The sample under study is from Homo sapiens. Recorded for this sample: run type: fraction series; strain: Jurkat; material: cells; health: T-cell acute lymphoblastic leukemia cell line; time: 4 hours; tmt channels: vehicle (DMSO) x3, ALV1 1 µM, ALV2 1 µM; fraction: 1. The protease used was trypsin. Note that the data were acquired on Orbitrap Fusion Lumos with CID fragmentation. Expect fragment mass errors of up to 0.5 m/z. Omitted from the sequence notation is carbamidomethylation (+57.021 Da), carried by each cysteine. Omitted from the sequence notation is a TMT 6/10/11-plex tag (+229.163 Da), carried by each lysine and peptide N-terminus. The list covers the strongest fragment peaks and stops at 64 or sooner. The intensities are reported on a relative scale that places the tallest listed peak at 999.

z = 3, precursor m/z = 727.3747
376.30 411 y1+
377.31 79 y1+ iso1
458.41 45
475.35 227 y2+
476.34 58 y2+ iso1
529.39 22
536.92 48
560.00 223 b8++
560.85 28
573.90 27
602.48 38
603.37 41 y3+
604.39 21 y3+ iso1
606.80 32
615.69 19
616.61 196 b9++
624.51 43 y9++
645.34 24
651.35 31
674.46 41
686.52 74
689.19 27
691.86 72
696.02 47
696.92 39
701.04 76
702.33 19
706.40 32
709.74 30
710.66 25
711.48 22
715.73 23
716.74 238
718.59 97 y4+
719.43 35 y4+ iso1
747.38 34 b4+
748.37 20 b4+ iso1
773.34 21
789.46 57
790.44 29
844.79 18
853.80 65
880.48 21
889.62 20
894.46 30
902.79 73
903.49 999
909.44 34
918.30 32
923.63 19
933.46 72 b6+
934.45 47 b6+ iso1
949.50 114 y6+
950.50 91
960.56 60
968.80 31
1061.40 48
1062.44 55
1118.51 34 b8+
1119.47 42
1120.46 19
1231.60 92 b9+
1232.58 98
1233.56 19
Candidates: {"EEQMSVQGICADQVK": 0.99}
PTMs: only the fixed ones
Elemental formula: C85[13C]8H156N22[15N]2O31S2
Bond coverage: 8 of 14
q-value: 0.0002
From protein: Ectopic P granules protein 5 homolog (EPG5, Q9HCE0)
Residues: 330-344
Protein's organism: Homo sapiens
Measured neutral mass: 2179.102 Da
Stretches of unproven order: E1-M4, S5-V6, Q7-G8, C10-A11